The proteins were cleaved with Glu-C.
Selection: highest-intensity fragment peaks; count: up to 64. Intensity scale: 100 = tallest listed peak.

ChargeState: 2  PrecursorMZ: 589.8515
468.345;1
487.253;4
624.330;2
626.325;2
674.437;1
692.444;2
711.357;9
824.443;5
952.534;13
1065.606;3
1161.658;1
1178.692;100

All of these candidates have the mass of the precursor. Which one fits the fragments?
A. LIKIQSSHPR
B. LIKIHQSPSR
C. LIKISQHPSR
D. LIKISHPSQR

The answer is LIKISHPSQR, option D. Counting the matched b and y ions gives 4 for A, 4 for B, 5 for C and 7 for D.

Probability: 0.99
Peak annotations:
m/z 487.253: y4
m/z 624.330: y5
m/z 674.437: b6-H2O
m/z 692.444: b6
m/z 711.357: y6
m/z 824.443: y7
m/z 952.534: y8
m/z 1065.606: y9